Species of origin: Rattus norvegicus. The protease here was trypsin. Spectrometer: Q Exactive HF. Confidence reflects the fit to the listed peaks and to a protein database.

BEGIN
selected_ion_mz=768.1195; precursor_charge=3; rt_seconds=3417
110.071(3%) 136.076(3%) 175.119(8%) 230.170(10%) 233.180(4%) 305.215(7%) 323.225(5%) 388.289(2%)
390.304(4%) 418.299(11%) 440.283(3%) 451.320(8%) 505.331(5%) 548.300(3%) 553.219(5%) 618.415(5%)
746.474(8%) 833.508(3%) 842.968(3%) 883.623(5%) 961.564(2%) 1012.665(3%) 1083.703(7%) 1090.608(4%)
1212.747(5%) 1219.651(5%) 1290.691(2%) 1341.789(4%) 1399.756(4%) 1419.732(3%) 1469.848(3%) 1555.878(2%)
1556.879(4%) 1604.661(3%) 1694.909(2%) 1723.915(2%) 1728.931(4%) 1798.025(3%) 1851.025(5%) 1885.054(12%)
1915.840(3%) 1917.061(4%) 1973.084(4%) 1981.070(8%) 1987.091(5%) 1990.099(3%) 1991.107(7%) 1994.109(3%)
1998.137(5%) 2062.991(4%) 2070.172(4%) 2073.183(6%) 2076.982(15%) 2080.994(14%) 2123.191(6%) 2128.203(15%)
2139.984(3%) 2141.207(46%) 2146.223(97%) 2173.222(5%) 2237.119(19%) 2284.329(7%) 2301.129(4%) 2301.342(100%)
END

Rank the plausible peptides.
#1 [TMTpro]-ISLQSQEEAEK[TMTpro]K[TMTpro] (high, 99%)

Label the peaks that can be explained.
305.215 (tag ion), 390.304 (a1), 418.299 (b1), 451.320 (y1), 505.331 (b2), 618.415 (b3), 746.474 (b4), 833.508 (b5), 842.968 (y9++), 883.623 (y2), 961.564 (b6), 1012.665 (y3), 1083.703 (y4), 1090.608 (b7), 1212.747 (y5), 1219.651 (b8), 1290.691 (b9), 1341.789 (y6), 1419.732 (b10), 1469.848 (y7), 1556.879 (y8), 1798.025 (y10), 1885.054 (y11)

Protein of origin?
NHS-like 2 (Nhsl2, A0ABK0LAX7), residues 1007 to 1018 (other genes whose proteins hold it: 1).

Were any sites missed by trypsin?
Number missed: 1, directly after K11.

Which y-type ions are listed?
y1, y2, y3, y4, y5, y6, y7, y8, y9, y10 and y11.

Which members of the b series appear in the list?
b1, b2, b3, b4, b5, b6, b7, b8, b9 and b10.